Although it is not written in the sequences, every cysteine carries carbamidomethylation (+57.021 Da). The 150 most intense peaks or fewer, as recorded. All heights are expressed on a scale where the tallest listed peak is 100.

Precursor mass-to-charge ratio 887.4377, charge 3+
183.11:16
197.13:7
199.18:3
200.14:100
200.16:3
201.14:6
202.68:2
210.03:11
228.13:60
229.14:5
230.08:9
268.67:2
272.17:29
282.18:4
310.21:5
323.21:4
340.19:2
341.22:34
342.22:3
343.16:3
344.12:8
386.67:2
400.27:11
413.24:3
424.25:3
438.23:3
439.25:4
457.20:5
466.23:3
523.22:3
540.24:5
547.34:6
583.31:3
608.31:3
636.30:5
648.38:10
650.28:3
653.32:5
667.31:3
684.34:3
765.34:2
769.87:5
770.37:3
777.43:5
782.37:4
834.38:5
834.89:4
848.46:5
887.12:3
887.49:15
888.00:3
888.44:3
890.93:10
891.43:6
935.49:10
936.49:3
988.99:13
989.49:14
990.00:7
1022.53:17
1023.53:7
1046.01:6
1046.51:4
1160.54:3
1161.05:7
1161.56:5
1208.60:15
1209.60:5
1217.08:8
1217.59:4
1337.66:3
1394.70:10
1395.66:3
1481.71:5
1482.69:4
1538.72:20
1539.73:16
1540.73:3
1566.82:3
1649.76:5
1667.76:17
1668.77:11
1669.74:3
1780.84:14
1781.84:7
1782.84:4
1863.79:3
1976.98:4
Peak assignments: 272.17 [y2], 400.27 [y3], 547.34 [y4], 648.38 [y5], 777.43 [y6], 848.46 [y7], 935.49 [y8], 1022.53 [y9], 1208.60 [y10], 1337.66 [y11], 1481.71 [y13], 1538.72 [y14], 769.87 [y14^2], 1667.76 [y15], 834.38 [y15^2], 1780.84 [y16], 890.93 [y16^2], 1976.98 [y18], 988.99 [y18^2], 1046.01 [y19^2], 1160.54 [y21^2], 1217.08 [y22^2], 228.13 [b2], 341.22 [b3], 684.34 [b6], 1649.76 [y15-H2O], 323.21 [b3-H2O], 438.23 [b4-NH3], 667.31 [b6-NH3], 200.14 [a2], 197.13 [int(PV)], 230.08 [int(ND)], 310.21 [int(PVL)], 343.16 [int(IND)], 344.12 [int(NDN)], 424.25 [int(NPVL)], 439.25 [int(PVLE)], 457.20 [int(INDN)], 583.31 [int(PVLEGS)], 201.14 [a2 isotope], 229.14 [b2 isotope], 342.22 [b3 isotope], 770.37 [y14^2 isotope], 834.89 [y15^2 isotope], 891.43 [y16^2 isotope], 936.49 [y8 isotope], 989.49 [y18^2 isotope], 990.00 [y18^2 2nd isotope], 1023.53 [y9 isotope], 1046.51 [y19^2 isotope], 1209.60 [y10 isotope], 1217.59 [y22^2 isotope], 1539.73 [y14 isotope], 1540.73 [y14 2nd isotope], 1668.77 [y15 isotope], 1781.84 [y16 isotope], 1782.84 [y16 2nd isotope]
Sequences that fit:
* NLINDNPVLEGSGEWSSAETFKPR - firm
Modified residues: none
Bonds covered: 18 of 23
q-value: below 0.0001
Protein: Uncharacterized protein (LtaPh_3431100, A0A640KRZ0)
Residues: 782-805
Protein's organism: Leishmania tarentolae
Observed mass: 2659.291 Da

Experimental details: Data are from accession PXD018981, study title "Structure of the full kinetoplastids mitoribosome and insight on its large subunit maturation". The study's record names Leishmania tarentolae and Trypanosoma cruzi cruzi. Enzyme used for proteolysis: trypsin. The instrument was Q Exactive, and the fragmentation method was HCD.